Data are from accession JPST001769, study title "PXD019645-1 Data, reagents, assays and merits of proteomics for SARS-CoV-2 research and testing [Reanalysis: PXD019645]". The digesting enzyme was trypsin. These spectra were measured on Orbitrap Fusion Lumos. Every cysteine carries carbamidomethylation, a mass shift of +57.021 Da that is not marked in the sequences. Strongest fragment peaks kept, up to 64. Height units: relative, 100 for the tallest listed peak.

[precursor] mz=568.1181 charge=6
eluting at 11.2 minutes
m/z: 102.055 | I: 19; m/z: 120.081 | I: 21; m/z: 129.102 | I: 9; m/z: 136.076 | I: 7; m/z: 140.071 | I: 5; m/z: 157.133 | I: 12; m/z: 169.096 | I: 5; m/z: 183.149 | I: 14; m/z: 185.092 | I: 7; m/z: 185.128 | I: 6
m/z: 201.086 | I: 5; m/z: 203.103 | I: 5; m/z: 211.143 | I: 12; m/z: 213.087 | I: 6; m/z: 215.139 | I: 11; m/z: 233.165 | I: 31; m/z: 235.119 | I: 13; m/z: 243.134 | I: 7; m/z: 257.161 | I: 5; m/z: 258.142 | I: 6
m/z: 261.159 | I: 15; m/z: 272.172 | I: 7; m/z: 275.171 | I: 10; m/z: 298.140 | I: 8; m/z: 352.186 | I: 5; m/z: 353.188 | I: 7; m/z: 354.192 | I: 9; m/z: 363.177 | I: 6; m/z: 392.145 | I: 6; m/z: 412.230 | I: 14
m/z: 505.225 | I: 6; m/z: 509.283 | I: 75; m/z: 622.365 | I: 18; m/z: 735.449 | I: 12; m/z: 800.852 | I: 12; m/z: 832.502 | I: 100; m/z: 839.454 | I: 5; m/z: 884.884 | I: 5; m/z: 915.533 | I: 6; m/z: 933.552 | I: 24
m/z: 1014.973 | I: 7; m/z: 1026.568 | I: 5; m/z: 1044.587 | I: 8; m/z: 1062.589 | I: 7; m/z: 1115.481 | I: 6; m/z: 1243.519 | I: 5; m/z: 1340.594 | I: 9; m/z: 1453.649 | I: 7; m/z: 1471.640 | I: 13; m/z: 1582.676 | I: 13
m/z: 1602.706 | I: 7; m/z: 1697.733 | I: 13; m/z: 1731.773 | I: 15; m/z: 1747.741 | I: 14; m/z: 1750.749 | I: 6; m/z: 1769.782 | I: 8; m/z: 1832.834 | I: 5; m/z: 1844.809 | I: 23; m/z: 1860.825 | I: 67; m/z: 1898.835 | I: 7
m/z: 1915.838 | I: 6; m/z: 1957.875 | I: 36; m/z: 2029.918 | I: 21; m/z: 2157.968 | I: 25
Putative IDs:
#1 LFEDLKEDDKTHEMEPAEAIETPLLPHQK, 99%
Modifications: none
Mass error: -0.1 ppm
Intensity explained: 73%
Backbone bonds with an ion: 15 of 28
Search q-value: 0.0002
Measured neutral mass: 3402.665 Da
Assignments: imm. E 102.055 | imm. F 120.081 | y1-H2O+ 129.102 | int AI-CO 157.133 | int PA 169.096 | int PL-CO 183.149 | int AI 185.128 | int AE 201.086 | int PL 211.143 | int IE-CO 215.139 | a2+ 233.165 | int PH 235.119 | int IE 243.134 | y2-H2O+ 257.161 | y2-NH3+ 258.142 | b2+ 261.159 | y2+ 275.171 | int EPA 298.140 | int PHQ 363.177 | int FED 392.145 | y3+ 412.230 | b4+ 505.225 | y4+ 509.283 | y5+ 622.365 | y6+ 735.449 | y7+ 832.502 | y8-H2O+ 915.533 | y8+ 933.552 | b17++ 1014.973 | y9-H2O+ 1044.587 | y9+ 1062.589 | b14+ 1731.773 | a15+ 1832.834 | b15+ 1860.825 | b16+ 1957.875 | b18+ 2157.968